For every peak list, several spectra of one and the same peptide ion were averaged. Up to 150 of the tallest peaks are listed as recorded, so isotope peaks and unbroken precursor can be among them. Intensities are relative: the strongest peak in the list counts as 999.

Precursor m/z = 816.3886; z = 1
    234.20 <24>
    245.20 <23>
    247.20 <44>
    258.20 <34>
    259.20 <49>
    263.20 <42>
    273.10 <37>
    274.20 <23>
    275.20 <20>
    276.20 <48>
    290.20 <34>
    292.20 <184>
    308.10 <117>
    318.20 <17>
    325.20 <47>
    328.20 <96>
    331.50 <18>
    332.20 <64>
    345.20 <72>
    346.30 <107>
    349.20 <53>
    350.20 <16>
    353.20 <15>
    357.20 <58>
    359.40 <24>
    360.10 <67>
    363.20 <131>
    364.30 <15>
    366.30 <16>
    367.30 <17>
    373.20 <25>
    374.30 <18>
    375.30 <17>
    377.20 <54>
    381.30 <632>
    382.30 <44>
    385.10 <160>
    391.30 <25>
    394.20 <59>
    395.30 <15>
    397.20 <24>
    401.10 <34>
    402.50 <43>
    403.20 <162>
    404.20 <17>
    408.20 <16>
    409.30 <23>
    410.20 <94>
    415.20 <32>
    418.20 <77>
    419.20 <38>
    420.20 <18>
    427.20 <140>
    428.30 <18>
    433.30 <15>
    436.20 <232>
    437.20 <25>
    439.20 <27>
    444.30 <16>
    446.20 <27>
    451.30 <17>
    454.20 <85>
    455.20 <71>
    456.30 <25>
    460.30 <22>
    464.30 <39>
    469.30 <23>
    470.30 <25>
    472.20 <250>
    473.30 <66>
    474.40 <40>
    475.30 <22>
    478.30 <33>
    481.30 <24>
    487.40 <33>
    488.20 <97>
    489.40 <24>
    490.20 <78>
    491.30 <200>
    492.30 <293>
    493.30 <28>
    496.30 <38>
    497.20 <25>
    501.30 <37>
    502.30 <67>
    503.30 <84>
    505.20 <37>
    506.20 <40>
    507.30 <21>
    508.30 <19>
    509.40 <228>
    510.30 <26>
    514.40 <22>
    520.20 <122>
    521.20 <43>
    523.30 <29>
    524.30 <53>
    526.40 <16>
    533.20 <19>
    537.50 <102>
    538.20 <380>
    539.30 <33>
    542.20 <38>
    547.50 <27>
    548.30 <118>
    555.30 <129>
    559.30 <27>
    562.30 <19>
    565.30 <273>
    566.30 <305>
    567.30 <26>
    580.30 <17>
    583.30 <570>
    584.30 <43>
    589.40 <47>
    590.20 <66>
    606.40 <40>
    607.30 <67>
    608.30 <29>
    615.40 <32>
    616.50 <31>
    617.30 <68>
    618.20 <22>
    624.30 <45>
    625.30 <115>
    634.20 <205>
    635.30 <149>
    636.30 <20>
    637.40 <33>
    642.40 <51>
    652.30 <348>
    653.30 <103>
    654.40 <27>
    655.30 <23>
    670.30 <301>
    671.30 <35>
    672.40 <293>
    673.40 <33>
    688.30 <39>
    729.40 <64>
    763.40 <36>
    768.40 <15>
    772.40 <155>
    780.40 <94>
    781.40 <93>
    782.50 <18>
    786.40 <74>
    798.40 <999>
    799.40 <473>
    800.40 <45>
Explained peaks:
- b3, 308.10
- y3, 381.30
- y3 M+1, 382.30
- b4, 436.20
- b4 M+1, 437.20
- y4-H2O, 491.30
- y4-NH3, 492.30
- y4-NH3 M+1, 493.30
- y4, 509.40
- y4 M+1, 510.30
- a5, 555.30
- b5-H2O, 565.30
- b5-NH3, 566.30
- b5-NH3 M+1, 567.30
- b5, 583.30
- b5 M+1, 584.30
- b6-H2O, 652.30
- b6-H2O M+1, 653.30
- b6, 670.30
- b6 M+1, 671.30
- y5, 672.40
- y5 M+1, 673.40
- parent-H2O, 798.40
Proposed peptide: SGYQFSK
Confidence: near certain, 99%
Could also be: n/a
Theoretical neutral mass: 815.3814 Da
Bond coverage: 5 of 6
Protein match: Vitellogenin-1 (VTG1, P87498)

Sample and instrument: Material from Gallus gallus was analysed. Fragmentation used: CID. Low-resolution MS/MS; allow 0.5 m/z on fragment masses.